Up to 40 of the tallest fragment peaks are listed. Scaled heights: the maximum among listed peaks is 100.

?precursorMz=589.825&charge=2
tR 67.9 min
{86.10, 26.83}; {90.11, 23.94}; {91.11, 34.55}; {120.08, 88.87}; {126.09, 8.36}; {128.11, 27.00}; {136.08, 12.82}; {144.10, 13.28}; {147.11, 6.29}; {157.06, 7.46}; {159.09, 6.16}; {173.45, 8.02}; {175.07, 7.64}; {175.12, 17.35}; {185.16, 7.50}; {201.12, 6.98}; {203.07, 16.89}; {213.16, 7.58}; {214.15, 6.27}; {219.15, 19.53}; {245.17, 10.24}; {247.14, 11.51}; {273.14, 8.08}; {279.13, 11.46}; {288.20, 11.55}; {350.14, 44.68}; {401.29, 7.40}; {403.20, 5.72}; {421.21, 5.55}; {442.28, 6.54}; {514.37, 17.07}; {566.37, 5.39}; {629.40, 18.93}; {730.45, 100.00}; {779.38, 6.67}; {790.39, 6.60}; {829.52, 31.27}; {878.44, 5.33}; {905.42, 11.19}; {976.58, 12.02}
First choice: SDFVTDILIR (prob. 99%)
Chemical formula: C53H87N13O17
Calculated monoisotopic mass: 1177.6343 Da
Matched intensity: 64%
Bond coverage: 8 of 9
Neutral mass: 1177.635 Da
Order not shown by the fragments: S1-D2
Ion assignments: 730.45 [y6], 120.08 [Imm-F], 350.14 [b3], 829.52 [y7], 86.10 [Imm-L/I], 219.15 [int FV-CO], 629.40 [y5], 175.12 [y1], 514.37 [y4], 203.07 [b2], 976.58 [y8], 288.20 [y2], 247.14 [int FV], 175.07 [a2], 401.29 [y3], 201.12 [int VT]

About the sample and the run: Sample conditions: organism: mouse cecal microbiota; treatment: 100% U-13C glucose labelling; medium: deoxygenated M9 medium with 0.3 g/L sodium thioglycolate; setting: anaerobic incubation. The peptides result from digestion with trypsin. Acquired on Orbitrap Fusion Lumos with HCD.